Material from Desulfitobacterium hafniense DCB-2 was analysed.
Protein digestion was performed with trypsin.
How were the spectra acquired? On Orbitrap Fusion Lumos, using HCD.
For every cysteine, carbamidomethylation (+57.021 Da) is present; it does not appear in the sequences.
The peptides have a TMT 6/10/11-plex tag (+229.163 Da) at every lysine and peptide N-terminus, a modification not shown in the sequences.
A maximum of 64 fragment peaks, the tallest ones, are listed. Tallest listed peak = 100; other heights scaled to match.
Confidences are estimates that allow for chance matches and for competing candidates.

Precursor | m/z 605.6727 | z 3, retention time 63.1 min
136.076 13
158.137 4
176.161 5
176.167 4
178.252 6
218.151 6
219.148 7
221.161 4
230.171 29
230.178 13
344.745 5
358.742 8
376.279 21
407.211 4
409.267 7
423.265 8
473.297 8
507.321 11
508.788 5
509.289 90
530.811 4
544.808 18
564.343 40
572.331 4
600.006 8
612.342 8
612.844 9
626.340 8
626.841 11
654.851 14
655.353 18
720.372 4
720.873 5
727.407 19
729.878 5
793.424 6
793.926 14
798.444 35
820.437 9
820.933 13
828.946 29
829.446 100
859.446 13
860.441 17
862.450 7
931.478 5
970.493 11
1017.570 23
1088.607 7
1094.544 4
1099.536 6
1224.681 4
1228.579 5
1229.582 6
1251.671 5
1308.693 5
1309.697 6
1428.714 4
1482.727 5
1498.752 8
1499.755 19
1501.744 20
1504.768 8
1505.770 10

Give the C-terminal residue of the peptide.
Lysine [K].

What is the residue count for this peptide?
Residue count: 10.

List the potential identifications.
KEEGDAYGMK
Confidence: very high

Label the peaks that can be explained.
136.076	imm Y
230.171	whole tag
358.742	b2++
376.279	y1
423.265	b3++
507.321	y2
509.289	b5++
544.808	b6++
564.343	y3
626.340	b7++
626.841	b7++ isotope
654.851	b8++
655.353	b8++ isotope
720.372	b9++
720.873	b9++ isotope
727.407	y4
798.444	y5
970.493	y7
1017.570	b5
1088.607	b6
1099.536	y8
1228.579	y9
1229.582	y9 isotope
1251.671	b7
1308.693	b8
1309.697	b8 isotope

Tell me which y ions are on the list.
y1, y2, y3, y4, y5, y7, y8 and y9.

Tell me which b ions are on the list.
b2, b3, b5, b6, b7, b8 and b9.

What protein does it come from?
Peptidoglycan-binding LysM (Dhaf_2242, B8FSR2), residues 222 to 231.

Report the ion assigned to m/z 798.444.
m/z 798.444 is labelled y5, which refers to the last 5 residues (AYGMK), charge 1+.